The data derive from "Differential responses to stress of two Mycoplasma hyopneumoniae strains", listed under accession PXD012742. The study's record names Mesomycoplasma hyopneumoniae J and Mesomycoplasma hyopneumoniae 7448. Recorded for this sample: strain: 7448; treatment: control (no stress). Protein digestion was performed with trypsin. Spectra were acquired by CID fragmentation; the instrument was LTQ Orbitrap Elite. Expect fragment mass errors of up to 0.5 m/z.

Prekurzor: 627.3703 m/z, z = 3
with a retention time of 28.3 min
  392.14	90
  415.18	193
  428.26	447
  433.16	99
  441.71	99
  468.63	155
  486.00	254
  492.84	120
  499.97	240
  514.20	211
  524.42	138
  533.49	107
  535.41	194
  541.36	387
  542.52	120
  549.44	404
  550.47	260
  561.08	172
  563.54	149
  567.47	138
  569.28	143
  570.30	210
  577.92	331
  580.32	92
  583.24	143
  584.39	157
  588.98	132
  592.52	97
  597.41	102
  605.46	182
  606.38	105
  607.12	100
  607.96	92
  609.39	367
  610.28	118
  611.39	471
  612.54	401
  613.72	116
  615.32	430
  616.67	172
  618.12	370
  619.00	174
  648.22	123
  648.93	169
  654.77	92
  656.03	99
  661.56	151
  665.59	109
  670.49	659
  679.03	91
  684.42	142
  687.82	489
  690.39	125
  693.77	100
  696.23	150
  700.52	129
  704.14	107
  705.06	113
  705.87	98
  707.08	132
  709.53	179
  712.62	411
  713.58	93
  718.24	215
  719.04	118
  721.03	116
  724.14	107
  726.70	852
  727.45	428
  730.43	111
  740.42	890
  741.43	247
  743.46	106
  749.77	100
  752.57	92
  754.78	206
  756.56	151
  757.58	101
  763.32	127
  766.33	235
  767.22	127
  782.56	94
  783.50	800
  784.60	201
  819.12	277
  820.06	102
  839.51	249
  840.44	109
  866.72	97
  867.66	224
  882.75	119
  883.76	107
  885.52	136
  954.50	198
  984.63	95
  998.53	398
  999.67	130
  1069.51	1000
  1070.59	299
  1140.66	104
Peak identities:
y_4 428.26
y_5 +L 541.36
y_8 +GNA 783.50
y_13 2+ 656.03
b_6 570.30
b_9 +SDI 885.52
b_10 +L 998.53
b_10 2+ 499.97
b_11 2+ +V 549.44
b_12 2+ +G 577.92
b_14 2+ +NA 670.49
b_18 2+ 867.66
y_5 isotope 542.52
y_8 isotope 784.60
b_10 isotope 999.67
Ranked matches:
1. ISSGPKSDILVGNALPLAK, probability 0.99
Modifications: none
Elemental formula: C84H146N22O26
Theoretical neutral mass: 1879.0779 Da
Precursor error: +6.0 ppm
Intensity explained: 22%
Cleavages seen: 8 of 18
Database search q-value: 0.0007
Source protein: Large ribosomal subunit protein uL2 (rplB, Q4AAE3)
Residues: 117-135
Species: Mesomycoplasma hyopneumoniae
Order taken from the database: I1-K6, S7-I9, N13-A14, P16-A18